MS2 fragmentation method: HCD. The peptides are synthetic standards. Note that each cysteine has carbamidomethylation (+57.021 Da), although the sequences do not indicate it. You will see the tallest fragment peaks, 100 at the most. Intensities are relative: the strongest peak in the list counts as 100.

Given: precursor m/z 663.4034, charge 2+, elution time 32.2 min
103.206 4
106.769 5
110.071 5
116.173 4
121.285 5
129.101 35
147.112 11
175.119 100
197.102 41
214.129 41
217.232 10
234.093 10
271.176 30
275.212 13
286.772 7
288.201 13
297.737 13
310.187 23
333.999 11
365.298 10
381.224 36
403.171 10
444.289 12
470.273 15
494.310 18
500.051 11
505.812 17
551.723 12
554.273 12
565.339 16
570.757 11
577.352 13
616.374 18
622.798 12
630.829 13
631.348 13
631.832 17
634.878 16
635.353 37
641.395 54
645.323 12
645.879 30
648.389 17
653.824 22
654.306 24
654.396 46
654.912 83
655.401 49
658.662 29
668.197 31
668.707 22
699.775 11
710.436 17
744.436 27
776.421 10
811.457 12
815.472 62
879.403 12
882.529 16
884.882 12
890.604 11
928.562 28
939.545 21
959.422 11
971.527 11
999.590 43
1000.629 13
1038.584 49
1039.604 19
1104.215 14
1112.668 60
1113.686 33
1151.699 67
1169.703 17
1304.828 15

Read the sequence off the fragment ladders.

The precursor sits at m/z 663.4034 with charge 2+, so the neutral mass is 1324.792 Da.

Beginning at water plus a proton (19.018), read the y ions from the C-terminus:
y1 175.119: +156.101 = R
y2 288.201: +113.082 = L/I
y? 444.289: +156.088 = a mass that would fit R, or G + V
y? 616.374: +172.085 = a mass that would fit A + T
y? 744.436: +128.062 = Q
y? 815.472: +71.036 = A
y? 928.562: +113.090 = L/I
y? 999.590: +71.028 = A
y? 1112.668: +113.078 = L/I
From the end of the y ladder to the whole peptide (MH+): 213.13 = a mass that would fit G + R

b ladder (N-terminus first), start = proton (1.007):
b2 214.129: +213.122 = a mass that would fit G + R, or N + V
b? 710.436: +496.307 = a stretch of undetermined residues
b? 882.529: +172.093 = a mass that would fit A + T
b? 939.545: +57.016 = G
b? 1151.699: +212.154 = a mass that would fit L/I + V
Remaining mass between the last b ion and MH+ - H2O: 156.09 = R

From b 939.545, y 288.201 and the neutral mass: 99.06 = V

These steps get as far as [213.122]LALAQ[172.093]GVLR, leaving the gaps open. Read L as L or I.

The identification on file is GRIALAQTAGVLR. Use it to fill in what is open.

213.122: GR, 213.123 by calculation
172.093: TA, 172.085 by calculation
Calculated mass 1324.794 Da; observed 1324.792 Da.

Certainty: confident
Fragment annotation:
* 175.119 = y1
* 197.102 = b2-NH3
* 214.129 = b2
* 271.176 = y2-NH3
* 288.201 = y2
* 310.187 = b3-NH3
* 381.224 = b4-NH3
* 444.289 = y4
* 470.273 = b10^2
* 494.310 = b5-NH3
* 565.339 = b6-NH3
* 616.374 = y6
* 654.396 = prec-H2O^2
* 710.436 = b7
* 744.436 = y7
* 815.472 = y8
* 882.529 = b9
* 928.562 = y9
* 939.545 = b10
* 999.590 = y10
* 1112.668 = y11
* 1151.699 = b12